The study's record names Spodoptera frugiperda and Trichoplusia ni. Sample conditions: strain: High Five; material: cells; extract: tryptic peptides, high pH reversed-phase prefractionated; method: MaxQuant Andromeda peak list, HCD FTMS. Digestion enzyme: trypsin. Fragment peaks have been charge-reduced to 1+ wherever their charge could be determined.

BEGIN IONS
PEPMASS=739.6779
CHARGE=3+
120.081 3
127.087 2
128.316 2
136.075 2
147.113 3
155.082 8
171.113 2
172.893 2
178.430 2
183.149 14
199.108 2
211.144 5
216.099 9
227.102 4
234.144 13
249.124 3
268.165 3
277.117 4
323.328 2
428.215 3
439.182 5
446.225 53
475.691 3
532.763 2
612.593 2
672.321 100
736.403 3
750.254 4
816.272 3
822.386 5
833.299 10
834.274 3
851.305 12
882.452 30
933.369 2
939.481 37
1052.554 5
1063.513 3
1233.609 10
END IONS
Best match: FENDEDTVSQLGPIPEPDSK (prob. 99%)
Mods: none
Precursor mass error: -0.1 ppm
Share of listed intensity explained: 88%
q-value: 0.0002
From protein: Uncharacterized protein LOC113493835 (LOC113493835, A0A7E5VHI4)
Organism: Trichoplusia ni
Residues the ladder does not order: F1-E2, N3-D6, V8-Q10, P13-I14, P15-E16, P17-D18
Identified fragments: 120.081 [immonium F] | 127.087 [int(GP-CO)] | 147.113 [y1] | 155.082 [int(GP)] | 171.113 [int(LG)] | 183.149 [int(PI-CO)] | 199.108 [int(PE-CO)] | 211.144 [int(PI)] | 216.099 [int(SQ)] | 227.102 [int(PE)] | 234.144 [y2] | 249.124 [a2] | 268.165 [int(LGP)] | 277.117 [b2] | 428.215 [y4-H2O] | 439.182 [int(PEPD)] | 446.225 [y4] | 672.321 [y6] | 750.254 [b6] | 833.299 [b7-H2O] | 834.274 [b7-NH3] | 851.305 [b7] | 882.452 [y8] | 939.481 [y9] | 1052.554 [y10]